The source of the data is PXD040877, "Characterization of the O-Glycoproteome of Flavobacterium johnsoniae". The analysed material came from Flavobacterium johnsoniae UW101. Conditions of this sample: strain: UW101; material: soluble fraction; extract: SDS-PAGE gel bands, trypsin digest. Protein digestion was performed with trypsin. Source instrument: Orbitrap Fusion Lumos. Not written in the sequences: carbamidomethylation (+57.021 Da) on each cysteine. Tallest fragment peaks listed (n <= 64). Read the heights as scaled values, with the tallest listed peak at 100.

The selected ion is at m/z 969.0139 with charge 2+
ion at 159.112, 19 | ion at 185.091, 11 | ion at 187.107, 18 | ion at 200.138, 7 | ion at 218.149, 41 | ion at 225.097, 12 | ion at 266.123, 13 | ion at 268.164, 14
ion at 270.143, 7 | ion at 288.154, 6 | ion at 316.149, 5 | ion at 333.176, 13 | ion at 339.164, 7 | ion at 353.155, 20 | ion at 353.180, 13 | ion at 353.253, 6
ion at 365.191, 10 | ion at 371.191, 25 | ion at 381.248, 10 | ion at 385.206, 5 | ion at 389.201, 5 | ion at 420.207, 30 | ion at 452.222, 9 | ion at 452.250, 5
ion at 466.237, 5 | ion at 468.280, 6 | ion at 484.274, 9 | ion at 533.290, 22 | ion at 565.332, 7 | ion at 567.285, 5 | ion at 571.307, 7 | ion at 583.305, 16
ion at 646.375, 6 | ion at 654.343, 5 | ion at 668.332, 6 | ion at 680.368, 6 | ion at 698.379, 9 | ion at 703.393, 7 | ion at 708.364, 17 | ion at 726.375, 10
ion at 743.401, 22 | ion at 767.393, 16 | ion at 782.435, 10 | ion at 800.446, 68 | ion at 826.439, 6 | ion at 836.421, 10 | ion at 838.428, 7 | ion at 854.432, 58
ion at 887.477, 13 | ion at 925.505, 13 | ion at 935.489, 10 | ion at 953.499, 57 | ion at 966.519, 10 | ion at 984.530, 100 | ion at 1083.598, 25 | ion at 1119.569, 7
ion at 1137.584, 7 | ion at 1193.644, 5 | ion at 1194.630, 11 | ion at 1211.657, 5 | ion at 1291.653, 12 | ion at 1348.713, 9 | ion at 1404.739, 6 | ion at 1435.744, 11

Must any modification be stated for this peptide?
No reportable modification.

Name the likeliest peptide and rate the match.
SVTTLSHQVPSPGLLSDAK - 0.99

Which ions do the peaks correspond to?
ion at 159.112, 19 a2 | ion at 185.091, 11 internal PS | ion at 187.107, 18 b2 | ion at 200.138, 7 y2-18 | ion at 218.149, 41 y2 | ion at 225.097, 12 internal SH | ion at 266.123, 13 internal HQ | ion at 268.164, 14 internal PGL
ion at 270.143, 7 b3-18 | ion at 288.154, 6 b3 | ion at 316.149, 5 y3-17 | ion at 333.176, 13 y3 | ion at 339.164, 7 internal PSPG | ion at 353.155, 20 internal SHQ | ion at 353.180, 13 ? | ion at 353.253, 6 ?
ion at 365.191, 10 internal HQV | ion at 371.191, 25 b4-18 | ion at 381.248, 10 internal PGLL | ion at 385.206, 5 ? | ion at 389.201, 5 b4 | ion at 420.207, 30 y4 | ion at 452.222, 9 internal SHQV | ion at 452.250, 5 internal PSPGL
ion at 466.237, 5 internal LSHQ | ion at 468.280, 6 internal PGLLS | ion at 484.274, 9 b5-18 | ion at 533.290, 22 y5 | ion at 565.332, 7 internal PSPGLL | ion at 567.285, 5 ? | ion at 571.307, 7 b6-18 | ion at 583.305, 16 internal PGLLSD
ion at 646.375, 6 y6 | ion at 654.343, 5 ? | ion at 668.332, 6 ? | ion at 680.368, 6 ? | ion at 698.379, 9 a7 | ion at 703.393, 7 y7 | ion at 708.364, 17 b7-18 | ion at 726.375, 10 b7
ion at 743.401, 22 ? | ion at 767.393, 16 ? | ion at 782.435, 10 y8-18 | ion at 800.446, 68 y8 | ion at 826.439, 6 a8 | ion at 836.421, 10 b8-18 | ion at 838.428, 7 ? | ion at 854.432, 58 b8
ion at 887.477, 13 y9 | ion at 925.505, 13 y18(2+) | ion at 935.489, 10 b9-18 | ion at 953.499, 57 b9 | ion at 966.519, 10 y10-18 | ion at 984.530, 100 y10 | ion at 1083.598, 25 y11 | ion at 1119.569, 7 b11-18
ion at 1137.584, 7 b11 | ion at 1193.644, 5 y12-18 | ion at 1194.630, 11 y12-17 | ion at 1211.657, 5 y12 | ion at 1291.653, 12 b13 | ion at 1348.713, 9 y13 | ion at 1404.739, 6 b14 | ion at 1435.744, 11 y14

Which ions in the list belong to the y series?
y2, y3, y4, y5, y6, y7, y8, y9, y10, y11, y12, y13, y14 and y18.

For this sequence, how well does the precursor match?
The theoretical m/z is 969.0206, which gives an error of -6.9 ppm.